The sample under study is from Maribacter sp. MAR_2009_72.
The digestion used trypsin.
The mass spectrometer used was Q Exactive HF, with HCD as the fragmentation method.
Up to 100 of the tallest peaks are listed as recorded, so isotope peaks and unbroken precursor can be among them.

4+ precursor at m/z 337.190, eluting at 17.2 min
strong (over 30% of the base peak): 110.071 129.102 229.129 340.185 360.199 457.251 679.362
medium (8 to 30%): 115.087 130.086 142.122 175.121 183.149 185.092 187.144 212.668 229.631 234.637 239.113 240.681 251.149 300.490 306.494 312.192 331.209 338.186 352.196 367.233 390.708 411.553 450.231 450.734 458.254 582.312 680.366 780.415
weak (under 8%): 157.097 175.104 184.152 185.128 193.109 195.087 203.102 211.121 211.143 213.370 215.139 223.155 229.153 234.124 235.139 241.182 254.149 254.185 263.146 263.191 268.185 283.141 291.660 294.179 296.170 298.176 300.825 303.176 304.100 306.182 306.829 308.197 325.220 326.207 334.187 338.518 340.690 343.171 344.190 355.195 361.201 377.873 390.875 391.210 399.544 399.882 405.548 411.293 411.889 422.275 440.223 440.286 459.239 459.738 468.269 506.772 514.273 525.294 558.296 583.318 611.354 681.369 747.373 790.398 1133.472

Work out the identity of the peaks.
imm. H: 110.071
y1: 175.121
a2: 187.144
b2: 215.139
y4(2+): 234.637
y4(2+) 13C: 235.139
y5(2+): 263.146
y6-NH3(2+): 283.141
y6(2+): 291.660
b3-H2O: 298.176
y9(3+): 306.494
y9(3+) 13C: 306.829
y3: 331.209
b6(2+): 334.187
y7(2+): 340.185
y7(2+) 13C: 340.690
y10(3+): 344.190
int. TLH: 352.196
y11(3+): 377.873
y8(2+): 390.708
y8(2+) 13C: 391.210
y12(3+): 411.553
y12(3+) 13C: 411.889
y9-H2O(2+): 450.231
y9-H2O(2+) 13C: 450.734
y9(2+): 459.239
y9(2+) 13C: 459.738
y4: 468.269
y10-H2O(2+): 506.772
y5: 525.294
y6: 582.312
y6 13C: 583.318
y7: 679.362
y7 13C: 680.366
y7 13C2: 681.369
y8: 780.415

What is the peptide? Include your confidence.
#1 ITTLHTPGGHGVR - very strong

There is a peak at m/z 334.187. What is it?
Peak at m/z 334.187, assigned b6(2+): the first 6 residues (ITTLHT), charge 2+.

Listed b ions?
b2 and b6.